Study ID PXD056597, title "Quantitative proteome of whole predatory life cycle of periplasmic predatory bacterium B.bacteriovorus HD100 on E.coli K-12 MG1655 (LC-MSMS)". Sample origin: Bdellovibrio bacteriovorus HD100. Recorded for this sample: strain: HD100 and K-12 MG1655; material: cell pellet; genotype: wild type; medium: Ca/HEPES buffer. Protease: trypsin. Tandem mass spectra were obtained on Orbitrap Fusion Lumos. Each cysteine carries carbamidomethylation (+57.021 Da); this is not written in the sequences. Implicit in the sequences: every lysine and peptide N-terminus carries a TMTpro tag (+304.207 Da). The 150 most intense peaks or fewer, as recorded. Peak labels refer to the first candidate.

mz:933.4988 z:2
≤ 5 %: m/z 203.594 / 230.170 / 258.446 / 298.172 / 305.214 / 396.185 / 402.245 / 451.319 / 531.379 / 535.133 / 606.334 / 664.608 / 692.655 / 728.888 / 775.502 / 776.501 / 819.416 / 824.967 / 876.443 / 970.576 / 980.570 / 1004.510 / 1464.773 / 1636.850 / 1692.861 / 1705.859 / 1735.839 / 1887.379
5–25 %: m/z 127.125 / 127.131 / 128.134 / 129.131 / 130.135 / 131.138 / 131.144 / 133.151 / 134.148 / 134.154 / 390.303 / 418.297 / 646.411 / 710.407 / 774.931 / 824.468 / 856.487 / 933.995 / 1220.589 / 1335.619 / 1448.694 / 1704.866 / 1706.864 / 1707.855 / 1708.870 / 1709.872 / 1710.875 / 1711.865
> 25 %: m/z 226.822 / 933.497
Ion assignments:
- reporter ion, 127.125
- reporter ion, 127.131
- reporter ion, 128.134
- reporter ion, 129.131
- reporter ion, 130.135
- reporter ion, 131.138
- reporter ion, 131.144
- reporter ion, 133.151
- reporter ion, 134.148
- reporter ion, 134.154
- tag ion, 305.214
- a1, 390.303
- y3, 402.245
- b1, 418.297
- b2, 531.379
- b3, 646.411
- precursor^2, 933.497
- precursor^2 iso1, 933.995
- y8, 1004.510
- y10, 1220.589
- y11, 1335.619
- y12, 1448.694
- b10, 1464.773
Shortlist:
* ILDSESSWIELNR (confidence 90%)
Mass error: -1.3 ppm | Matched intensity: 58% | Backbone bonds with an ion: 5 of 12 | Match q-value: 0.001 | Species: Bdellovibrio bacteriovorus | Neutral mass: 1864.983 Da